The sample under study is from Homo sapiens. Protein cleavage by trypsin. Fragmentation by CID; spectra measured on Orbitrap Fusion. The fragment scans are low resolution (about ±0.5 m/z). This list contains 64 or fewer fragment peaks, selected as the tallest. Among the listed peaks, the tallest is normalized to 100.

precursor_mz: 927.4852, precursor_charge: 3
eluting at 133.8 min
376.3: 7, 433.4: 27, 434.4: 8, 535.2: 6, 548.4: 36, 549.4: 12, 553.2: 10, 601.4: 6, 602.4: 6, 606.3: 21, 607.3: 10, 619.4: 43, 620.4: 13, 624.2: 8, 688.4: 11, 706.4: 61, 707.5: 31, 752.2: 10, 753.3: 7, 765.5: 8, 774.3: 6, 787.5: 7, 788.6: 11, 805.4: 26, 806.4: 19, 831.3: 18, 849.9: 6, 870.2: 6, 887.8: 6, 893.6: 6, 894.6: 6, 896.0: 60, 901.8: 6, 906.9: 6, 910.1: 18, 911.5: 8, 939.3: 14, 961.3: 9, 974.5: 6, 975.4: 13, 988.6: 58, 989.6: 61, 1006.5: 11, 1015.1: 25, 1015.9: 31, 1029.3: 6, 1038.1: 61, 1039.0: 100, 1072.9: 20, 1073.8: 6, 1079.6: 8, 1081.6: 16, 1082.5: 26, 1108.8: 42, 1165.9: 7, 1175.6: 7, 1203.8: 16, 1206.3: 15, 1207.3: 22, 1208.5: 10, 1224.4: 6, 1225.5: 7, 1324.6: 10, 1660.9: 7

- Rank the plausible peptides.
  (ac)-M(ox)DFTAQPK(tmt)PATALC(cam)GVVSADGK(tmt)
Conf.: confident

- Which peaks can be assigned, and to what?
  376.3 y1 | 433.4 y2 | 434.4 y2 isotope | 535.2 b4-H2O | 548.4 y3 | 549.4 y3 isotope | 553.2 b4 | 601.4 y4-H2O | 602.4 y4-NH3 | 606.3 b5-H2O | 607.3 b5-H2O isotope | 619.4 y4 | 620.4 y4 isotope | 624.2 b5 | 706.4 y5 | 707.5 y5 isotope | 752.2 b6 | 787.5 y6-H2O | 805.4 y6 | 831.3 b7-H2O | 939.3 b15++ | 961.3 y8 | 988.6 b16++ | 1006.5 y16-NH3++ or y16-H2O++ | 1015.1 y16++ | 1029.3 b17-H2O++ | 1038.1 b17++ | 1079.6 y17++ | 1081.6 b18++

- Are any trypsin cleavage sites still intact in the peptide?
  Zero.

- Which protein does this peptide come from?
  Sister chromatid cohesion protein PDS5 homolog A (PDS5A, Q29RF7), residues 1 to 22.

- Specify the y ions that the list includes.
  y1, y2, y3, y4, y5, y6, y8, y16 and y17.